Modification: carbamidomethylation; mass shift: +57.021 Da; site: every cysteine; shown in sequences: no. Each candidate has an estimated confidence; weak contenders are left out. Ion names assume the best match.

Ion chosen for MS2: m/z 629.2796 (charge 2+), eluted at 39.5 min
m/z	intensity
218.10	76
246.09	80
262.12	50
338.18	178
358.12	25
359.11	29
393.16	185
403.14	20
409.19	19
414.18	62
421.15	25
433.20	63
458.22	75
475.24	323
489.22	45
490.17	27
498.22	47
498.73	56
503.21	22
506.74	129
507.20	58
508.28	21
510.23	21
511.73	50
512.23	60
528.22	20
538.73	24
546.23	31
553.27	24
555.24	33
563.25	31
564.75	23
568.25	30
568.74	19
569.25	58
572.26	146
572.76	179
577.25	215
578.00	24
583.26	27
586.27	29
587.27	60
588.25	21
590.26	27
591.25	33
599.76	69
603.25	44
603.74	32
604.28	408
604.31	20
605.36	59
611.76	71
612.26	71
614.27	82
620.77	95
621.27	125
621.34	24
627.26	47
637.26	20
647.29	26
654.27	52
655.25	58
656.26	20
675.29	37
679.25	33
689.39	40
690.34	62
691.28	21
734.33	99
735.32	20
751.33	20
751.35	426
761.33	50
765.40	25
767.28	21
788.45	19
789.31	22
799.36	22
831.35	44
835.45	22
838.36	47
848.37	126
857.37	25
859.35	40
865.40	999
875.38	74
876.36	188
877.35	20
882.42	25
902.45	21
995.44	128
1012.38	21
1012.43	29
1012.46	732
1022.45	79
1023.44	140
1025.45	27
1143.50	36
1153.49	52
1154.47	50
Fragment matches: y2+ = 338.18 | y3+ = 475.24 | y4+ = 604.28 | y5+ = 751.35 | y6+ = 865.40 | y6++ = 433.20 | y7+ = 1012.46 | y7++ = 506.74 | y8+ = 1143.50 | y8++ = 572.26 | b2+ = 246.09 | b3+ = 393.16 | b4+ = 507.20 | b5+ = 654.27 | y3-NH3+ = 458.22 | y4-H2O+ = 586.27 | y4-NH3+ = 587.27 | y5-NH3+ = 734.33 | y6-NH3+ = 848.37 | y7-NH3+ = 995.44 | y7-NH3++ = 498.22 | y8-H2O++ = 563.25 | b4-NH3+ = 490.17 | a2+ = 218.10 | precursor-NH3++ = 620.77 | int FN = 262.12 | int FNF = 409.19 | int FEH = 414.18 | int NFEH = 528.22 | y7-NH3++ M+1 = 498.73 | y8++ M+1 = 572.76
Peptide call: NMFNFEHYR (confidence 99%)
Formula: C57H76N16O15S | Mass error: +3.9 ppm | Share of listed intensity explained: 63% | Bond coverage: 7 of 8 | Residues the ladder does not order: Y8-R9

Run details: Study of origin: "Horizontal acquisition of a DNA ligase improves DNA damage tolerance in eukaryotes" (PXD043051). Organism: Adineta vaga. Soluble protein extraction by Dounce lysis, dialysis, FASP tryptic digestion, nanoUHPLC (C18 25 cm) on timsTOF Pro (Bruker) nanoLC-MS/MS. Digestion of the proteins employed trypsin. Spectrometer: timsTOF Pro.